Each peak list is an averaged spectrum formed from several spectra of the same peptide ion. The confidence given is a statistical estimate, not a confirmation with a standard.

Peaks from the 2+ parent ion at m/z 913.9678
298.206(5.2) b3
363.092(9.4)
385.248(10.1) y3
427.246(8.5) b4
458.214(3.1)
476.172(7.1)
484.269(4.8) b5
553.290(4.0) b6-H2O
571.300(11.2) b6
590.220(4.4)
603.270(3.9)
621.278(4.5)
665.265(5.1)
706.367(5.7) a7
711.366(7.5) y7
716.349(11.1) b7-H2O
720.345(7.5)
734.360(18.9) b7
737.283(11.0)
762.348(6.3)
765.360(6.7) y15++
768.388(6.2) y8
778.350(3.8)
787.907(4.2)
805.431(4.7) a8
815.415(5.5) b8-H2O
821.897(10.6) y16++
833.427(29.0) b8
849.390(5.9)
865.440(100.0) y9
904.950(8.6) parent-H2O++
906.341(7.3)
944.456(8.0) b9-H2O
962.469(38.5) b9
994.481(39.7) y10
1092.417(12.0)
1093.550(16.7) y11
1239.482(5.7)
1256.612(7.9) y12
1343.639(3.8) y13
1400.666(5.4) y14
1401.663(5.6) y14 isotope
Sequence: LALEGSYVEPGPGGDPIR
How sure: almost certain, 99%
Next best: none
Modifications: none | Chemical formula: C81H127N21O27 | Theoretical neutral mass: 1825.9210 Da | Share of listed intensity explained: 79%

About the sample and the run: Sample from Zea mays. These are CID spectra.